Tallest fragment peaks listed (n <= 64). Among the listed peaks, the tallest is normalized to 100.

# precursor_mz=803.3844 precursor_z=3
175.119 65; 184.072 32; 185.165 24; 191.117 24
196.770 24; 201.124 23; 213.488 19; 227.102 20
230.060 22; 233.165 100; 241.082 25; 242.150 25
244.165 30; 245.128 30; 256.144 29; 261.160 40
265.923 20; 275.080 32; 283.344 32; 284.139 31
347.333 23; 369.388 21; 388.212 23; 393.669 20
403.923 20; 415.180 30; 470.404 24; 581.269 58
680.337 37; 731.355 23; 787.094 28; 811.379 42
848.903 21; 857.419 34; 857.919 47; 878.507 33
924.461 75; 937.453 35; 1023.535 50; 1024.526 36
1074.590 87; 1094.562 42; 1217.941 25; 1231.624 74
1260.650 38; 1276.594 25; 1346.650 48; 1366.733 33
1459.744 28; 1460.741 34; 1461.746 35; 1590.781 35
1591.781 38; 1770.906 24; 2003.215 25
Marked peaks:
* 175.119 = y1
* 233.165 = a2
* 261.160 = b2
* 415.180 = PWM internal
* 581.269 = y5
* 680.337 = y6
* 811.379 = y7
* 924.461 = y8
* 937.453 = y16 2+
* 1023.535 = y9
* 1094.562 = y10
* 1231.624 = y11
* 1346.650 = y12
* 1459.744 = y13
* 1460.741 = y13 M+1
* 1461.746 = y13 M+2
* 1590.781 = y14
* 1591.781 = y14 M+1
First choice: IFC(cam)NPWMIDHAVLMVGYGER
Assignment confidence: 0.99
Mods: carbamidomethylation on C3; Intensity explained: 45%; Cleavages seen: 13 of 19; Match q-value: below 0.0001; Protein match: Cathepsin F (ctsf, A0A8C4E1G5); Precursor neutral mass: 2407.131 Da

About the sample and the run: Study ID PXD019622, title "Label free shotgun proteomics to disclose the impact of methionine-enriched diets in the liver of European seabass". The biological source of the sample is Dicentrarchus labrax. Sample conditions: material: liver; time: 85 days of feeding. The proteins had been digested by trypsin. Spectrometer: Q Exactive.